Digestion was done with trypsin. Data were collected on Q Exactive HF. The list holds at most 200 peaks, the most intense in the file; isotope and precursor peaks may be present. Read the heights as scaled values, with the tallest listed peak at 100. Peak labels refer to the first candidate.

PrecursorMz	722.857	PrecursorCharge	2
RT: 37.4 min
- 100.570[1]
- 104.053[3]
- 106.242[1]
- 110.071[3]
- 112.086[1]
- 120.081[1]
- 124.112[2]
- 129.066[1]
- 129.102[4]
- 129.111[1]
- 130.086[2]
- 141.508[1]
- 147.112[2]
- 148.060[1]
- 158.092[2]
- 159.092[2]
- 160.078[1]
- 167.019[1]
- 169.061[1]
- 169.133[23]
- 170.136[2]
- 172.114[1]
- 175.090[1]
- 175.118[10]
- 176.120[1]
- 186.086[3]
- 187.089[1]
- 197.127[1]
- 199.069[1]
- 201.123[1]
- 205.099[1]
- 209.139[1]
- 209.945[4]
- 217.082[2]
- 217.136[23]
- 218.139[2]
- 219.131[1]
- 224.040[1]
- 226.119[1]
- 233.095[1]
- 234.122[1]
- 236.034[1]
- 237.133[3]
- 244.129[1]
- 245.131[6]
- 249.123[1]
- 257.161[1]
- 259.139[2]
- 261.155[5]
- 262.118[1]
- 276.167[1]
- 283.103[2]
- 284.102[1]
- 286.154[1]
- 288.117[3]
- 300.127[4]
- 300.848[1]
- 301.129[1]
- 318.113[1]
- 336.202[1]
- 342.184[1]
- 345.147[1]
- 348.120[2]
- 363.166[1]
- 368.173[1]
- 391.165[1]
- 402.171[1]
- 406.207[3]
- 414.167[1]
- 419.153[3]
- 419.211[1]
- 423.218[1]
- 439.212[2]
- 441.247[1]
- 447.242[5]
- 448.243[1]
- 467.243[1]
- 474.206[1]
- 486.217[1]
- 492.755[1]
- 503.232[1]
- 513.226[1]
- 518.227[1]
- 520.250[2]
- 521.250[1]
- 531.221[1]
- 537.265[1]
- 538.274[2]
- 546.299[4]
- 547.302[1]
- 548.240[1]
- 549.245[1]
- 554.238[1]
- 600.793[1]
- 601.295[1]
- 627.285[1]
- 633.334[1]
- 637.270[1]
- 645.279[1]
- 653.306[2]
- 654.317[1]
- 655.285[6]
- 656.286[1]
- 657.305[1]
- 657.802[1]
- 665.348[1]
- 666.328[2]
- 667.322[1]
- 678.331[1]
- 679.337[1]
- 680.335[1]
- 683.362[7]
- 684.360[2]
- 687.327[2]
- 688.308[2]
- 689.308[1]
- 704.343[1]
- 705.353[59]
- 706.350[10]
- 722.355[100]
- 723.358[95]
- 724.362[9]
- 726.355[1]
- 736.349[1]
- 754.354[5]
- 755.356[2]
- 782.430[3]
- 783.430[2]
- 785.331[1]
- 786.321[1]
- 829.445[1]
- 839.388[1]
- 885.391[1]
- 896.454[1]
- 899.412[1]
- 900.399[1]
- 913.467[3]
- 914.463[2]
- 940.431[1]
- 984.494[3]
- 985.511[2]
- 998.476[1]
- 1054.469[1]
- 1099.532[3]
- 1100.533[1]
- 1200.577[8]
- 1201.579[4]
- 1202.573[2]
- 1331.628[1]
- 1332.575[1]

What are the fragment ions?
147.11 is y1+ | 261.16 is y2+ | 546.30 is y4+ | 683.36 is y5+ | 782.43 is y6+ | 913.47 is y7+ | 984.49 is y8+ | 492.76 is y8++ | 1099.53 is y9+ | 1200.58 is y10+ | 600.79 is y10++ | 1331.63 is y11+ | 245.13 is b2+ | 899.41 is b8+ | 998.48 is b9+ | 129.10 is y1-H2O+ | 130.09 is y1-NH3+ | 244.13 is y2-NH3+ | 666.33 is y5-NH3+ | 896.45 is y7-NH3+ | 657.31 is y11-H2O++ | 645.28 is b6-H2O+ | 217.14 is a2+ | 288.12 is internal TDA | 318.11 is internal DAM | 336.20 is internal VHV | 348.12 is internal MTD | 368.17 is internal MVH | 439.21 is internal AMVH | 467.24 is internal MVHV | 104.05 is imm M | 110.07 is imm H | 159.09 is imm W | 218.14 is a2+ isotope | 547.30 is y4+ isotope | 601.30 is y10++ isotope | 657.80 is y11-H2O++ isotope | 684.36 is y5+ isotope | 783.43 is y6+ isotope | 914.46 is y7+ isotope | 1100.53 is y9+ isotope | 1201.58 is y10+ isotope | 1202.57 is y10+ 2nd isotope

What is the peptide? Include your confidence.
1) IMTDAMVHVWNK	confident

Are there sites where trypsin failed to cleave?
There are none.

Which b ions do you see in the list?
b2, b8 and b9.

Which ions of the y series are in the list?
y1, y2, y4, y5, y6, y7, y8, y9, y10 and y11.

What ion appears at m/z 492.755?
The ion observed at m/z 492.755 is y8++. It represents the last 8 residues (AMVHVWNK), charge 2+.